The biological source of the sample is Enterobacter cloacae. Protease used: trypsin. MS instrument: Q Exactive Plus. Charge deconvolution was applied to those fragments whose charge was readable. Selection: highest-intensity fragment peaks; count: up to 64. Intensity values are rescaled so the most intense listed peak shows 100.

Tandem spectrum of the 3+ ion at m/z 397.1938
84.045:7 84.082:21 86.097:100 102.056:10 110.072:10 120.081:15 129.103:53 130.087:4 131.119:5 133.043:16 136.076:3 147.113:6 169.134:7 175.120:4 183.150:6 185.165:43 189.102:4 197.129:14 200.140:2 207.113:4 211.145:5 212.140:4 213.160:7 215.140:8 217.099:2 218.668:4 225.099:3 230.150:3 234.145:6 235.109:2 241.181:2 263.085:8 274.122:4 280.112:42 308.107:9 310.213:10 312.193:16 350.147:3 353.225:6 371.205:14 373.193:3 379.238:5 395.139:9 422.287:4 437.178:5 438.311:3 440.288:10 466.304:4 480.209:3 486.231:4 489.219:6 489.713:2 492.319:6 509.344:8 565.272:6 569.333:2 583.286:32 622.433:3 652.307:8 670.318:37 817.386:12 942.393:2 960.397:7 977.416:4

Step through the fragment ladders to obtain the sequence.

Taking the precursor at m/z 397.1938 with its charge of 3+, we get a neutral mass of 1188.560 Da.

y series (read from the C-terminus; start 19.018, water plus a proton):
y1 147.113: +128.095 = K
y2 234.145: +87.032 = S
y3 371.205: +137.060 = H
y4 486.231: +115.026 = D
y5 583.286: +97.055 = P
y6 670.318: +87.032 = S
y7 817.386: +147.068 = F
y8 977.416: +160.030 = C(+57.02)
Intact peptide (MH+) less the final y ion: 212.15 = possibly L/I + V (order not shown)

b ladder, read from the N-terminal end, beginning with a proton (1.007):
b2 213.160: +212.153 = possibly L/I + V (order not shown)
b3 373.193: +160.033 = C(+57.02)

The steps fix [212.153]C(cam)FSPDHSK, where a mass stands for residues that they leave open.

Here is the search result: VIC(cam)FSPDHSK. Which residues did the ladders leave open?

VI accounts for the 212.153 gap (calc. 212.152).
Calculated mass 1188.560 Da; observed 1188.560 Da.

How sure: secure, 99%
Peak identities:
84.082 → imm K-NH3
86.097 → imm L/I
110.072 → imm H
120.081 → imm F
129.103 → y1-H2O
130.087 → y1-NH3
133.043 → imm C(cam)
147.113 → y1
185.165 → a2
213.160 → b2
225.099 → internal-HS
234.145 → y2
235.109 → y4-NH3++
274.122 → internal-IC(cam)
280.112 → internal-C(cam)F-CO
308.107 → internal-C(cam)F
350.147 → internal-PDH
371.205 → y3
373.193 → b3
395.139 → internal-C(cam)FS
437.178 → internal-SPDH
480.209 → y8-H2O++
486.231 → y4
565.272 → y5-H2O
583.286 → y5
652.307 → y6-H2O
670.318 → y6
817.386 → y7
960.397 → y8-NH3
977.416 → y8